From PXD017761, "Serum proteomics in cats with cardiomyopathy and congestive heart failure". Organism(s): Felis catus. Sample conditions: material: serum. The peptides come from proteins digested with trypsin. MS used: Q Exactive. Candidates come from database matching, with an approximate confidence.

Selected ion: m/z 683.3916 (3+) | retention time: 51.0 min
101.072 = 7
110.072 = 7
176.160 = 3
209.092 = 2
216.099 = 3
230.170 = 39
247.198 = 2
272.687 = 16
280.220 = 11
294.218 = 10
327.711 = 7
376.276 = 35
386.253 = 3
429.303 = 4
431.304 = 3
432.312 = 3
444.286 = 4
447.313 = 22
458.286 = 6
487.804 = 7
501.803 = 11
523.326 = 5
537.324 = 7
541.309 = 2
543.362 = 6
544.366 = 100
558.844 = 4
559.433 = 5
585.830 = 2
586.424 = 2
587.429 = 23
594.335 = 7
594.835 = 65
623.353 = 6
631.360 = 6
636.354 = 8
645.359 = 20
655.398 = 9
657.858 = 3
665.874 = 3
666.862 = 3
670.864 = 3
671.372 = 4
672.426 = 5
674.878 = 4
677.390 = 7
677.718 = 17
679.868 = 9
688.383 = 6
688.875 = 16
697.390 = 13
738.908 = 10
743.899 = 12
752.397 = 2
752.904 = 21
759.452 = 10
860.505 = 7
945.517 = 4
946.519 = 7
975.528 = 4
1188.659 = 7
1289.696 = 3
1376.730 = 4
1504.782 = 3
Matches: {"[+229.1629]-K[+229.1629]PSGSSADTSQPAK[+229.1629]": "99%"}
Modified residues: a TMT 6/10/11-plex tag on the N-terminus, a TMT 6/10/11-plex tag on K1 and a TMT 6/10/11-plex tag on K14 | Molecular formula: C79[13C]12H153N20[15N]3O29 | Calculated monoisotopic mass: 2047.1518 Da | Share of listed intensity explained: 77% | Bond coverage: 10 of 13 | Protein's organism: Felis catus | Neutral mass: 2047.153 Da
Matched peaks: y3 = 544.366, b8++ = 594.835, whole tag = 230.170, y1 = 376.276, b1 = 587.429, y2 = 447.313, b11++ = 752.904, b9++ = 645.359, p-NH3+++ = 677.718, y3++ = 272.687, b10++ = 688.875, b11-H2O++ = 743.899, b6++ = 501.803, b1++ = 294.218, y5 = 759.452, b10-H2O++ = 679.868, y4-NH3 = 655.398, b9-H2O++ = 636.354, p-H2O+++ = 677.390, immonium Q = 101.072, y6 = 860.505, b8 = 1188.659, b7++ = 537.324, b5++ = 458.286, y4 = 672.426, a1 = 559.433, b10 = 1376.730, y2-H2O = 429.303, y7 = 975.528, SQ internal = 216.099, b8-H2O++ = 585.830